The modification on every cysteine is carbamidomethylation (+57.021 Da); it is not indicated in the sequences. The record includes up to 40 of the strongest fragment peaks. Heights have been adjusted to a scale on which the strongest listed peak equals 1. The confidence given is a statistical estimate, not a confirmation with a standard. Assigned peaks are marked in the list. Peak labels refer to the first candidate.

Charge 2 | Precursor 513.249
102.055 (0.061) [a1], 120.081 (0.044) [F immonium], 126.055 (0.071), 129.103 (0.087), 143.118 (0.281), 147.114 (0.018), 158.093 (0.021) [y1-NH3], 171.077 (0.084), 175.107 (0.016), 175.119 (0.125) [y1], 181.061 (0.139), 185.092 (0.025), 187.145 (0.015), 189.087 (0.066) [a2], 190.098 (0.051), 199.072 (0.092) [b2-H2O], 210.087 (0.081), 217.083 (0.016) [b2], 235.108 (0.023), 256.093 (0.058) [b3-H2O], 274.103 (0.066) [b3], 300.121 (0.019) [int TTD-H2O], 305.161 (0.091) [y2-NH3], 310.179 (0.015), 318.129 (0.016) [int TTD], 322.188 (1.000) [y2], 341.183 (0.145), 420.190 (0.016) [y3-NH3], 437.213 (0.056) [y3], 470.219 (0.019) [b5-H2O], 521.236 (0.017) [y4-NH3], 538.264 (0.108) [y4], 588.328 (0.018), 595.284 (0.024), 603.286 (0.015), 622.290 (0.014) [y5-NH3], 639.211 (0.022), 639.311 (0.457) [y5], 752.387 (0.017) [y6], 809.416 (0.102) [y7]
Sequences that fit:
1) ESGITTDFR (very strong)
Mods: none
Monoisotopic mass: 1024.4825 Da
Intensity explained: 69%
Backbone bonds with an ion: 7 of 8
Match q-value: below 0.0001
Precursor neutral mass: 1024.483 Da

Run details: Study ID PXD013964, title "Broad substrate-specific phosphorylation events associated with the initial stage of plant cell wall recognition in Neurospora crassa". The biological source of the sample is Neurospora crassa. Recorded for this sample: strain: FGSC 2489; genotype: wild type; medium: Vogel's salts, pre-grown on 2% sucrose; treatment: D-galacturonic acid + L-rhamnose; dose: 1 mM each; time: 2 minute. Digested with trypsin. The instrument in this experiment was Q Exactive.